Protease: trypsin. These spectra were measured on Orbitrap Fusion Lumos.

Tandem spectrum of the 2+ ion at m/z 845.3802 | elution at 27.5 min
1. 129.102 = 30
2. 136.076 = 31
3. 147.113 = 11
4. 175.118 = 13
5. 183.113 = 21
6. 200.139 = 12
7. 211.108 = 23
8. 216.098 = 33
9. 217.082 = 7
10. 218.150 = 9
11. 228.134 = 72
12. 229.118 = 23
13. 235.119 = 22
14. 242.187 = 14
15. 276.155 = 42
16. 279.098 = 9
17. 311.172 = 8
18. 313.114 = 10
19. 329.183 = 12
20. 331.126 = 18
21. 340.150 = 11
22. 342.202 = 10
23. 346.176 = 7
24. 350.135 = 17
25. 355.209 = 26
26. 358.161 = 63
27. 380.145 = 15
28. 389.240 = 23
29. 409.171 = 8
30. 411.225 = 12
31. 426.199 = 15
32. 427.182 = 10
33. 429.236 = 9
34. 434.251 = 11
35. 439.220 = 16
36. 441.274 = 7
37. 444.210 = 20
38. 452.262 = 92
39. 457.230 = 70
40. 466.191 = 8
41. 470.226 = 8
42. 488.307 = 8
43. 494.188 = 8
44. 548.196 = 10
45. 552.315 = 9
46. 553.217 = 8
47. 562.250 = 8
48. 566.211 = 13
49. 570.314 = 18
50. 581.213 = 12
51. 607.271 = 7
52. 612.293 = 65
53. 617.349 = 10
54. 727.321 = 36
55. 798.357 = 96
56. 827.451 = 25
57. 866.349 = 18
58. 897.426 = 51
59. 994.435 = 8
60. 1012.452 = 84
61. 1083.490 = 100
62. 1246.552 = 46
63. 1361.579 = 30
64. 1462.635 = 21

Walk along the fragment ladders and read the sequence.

The precursor's neutral mass is 1688.746 Da, given m/z 845.3802 and charge 2+.

Reading from the C-terminal end, the y series starts at water plus a proton (19.018):
y1 147.113: +128.095 = K
y2 218.150: +71.037 = A
y3 355.209: +137.059 = H
y4 452.262: +97.053 = P
y5 612.293: +160.031 = C(+57.02)
y6 727.321: +115.028 = D
y7 798.357: +71.036 = A
y8 897.426: +99.069 = V
y9 1012.452: +115.026 = D
y10 1083.490: +71.038 = A
y11 1246.552: +163.062 = Y
y12 1361.579: +115.027 = D
y13 1462.635: +101.056 = T
Taking the last y ion from MH+ leaves 227.12 = perhaps L/I + N, or Q + V (order unknown)

b ladder, read from the N-terminal end, beginning with a proton (1.007):
b2 228.134: +227.127 = perhaps A + R, or L/I + N, or Q + V (order unknown)
b3 329.183: +101.049 = T
b4 444.210: +115.027 = D
b5 607.271: +163.061 = Y

Together the steps give <gap 227.127>TDYADVADC[Carbamidomethyl]PHAK, with each open stretch written as its mass.

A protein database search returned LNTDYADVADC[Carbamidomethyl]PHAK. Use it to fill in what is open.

The gap of 227.127 is LN, calculated 227.127.
Its calculated mass is 1688.746 Da, and the precursor gives 1688.746.

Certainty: confident
Peak labels: 129.10 = y1-H2O, 136.08 = imm(Y), 147.11 = y1, 200.14 = a2, 211.11 = b2-NH3, 216.10 = internal NT, 217.08 = internal TD, 218.15 = y2, 228.13 = b2, 235.12 = internal PH, 279.10 = internal DY, 311.17 = b3-H2O, 313.11 = internal NTD-H2O, 329.18 = b3, 331.13 = internal NTD, 350.14 = internal DYA, 355.21 = y3, 380.15 = internal TDY, 426.20 = b4-H2O, 427.18 = b4-NH3, 434.25 = y4-H2O, 444.21 = b4, 452.26 = y4, 494.19 = internal NTDY, 607.27 = b5, 612.29 = y5, 727.32 = y6, 798.36 = y7, 897.43 = y8, 994.44 = y9-H2O, 1012.45 = y9, 1083.49 = y10, 1246.55 = y11, 1361.58 = y12, 1462.64 = y13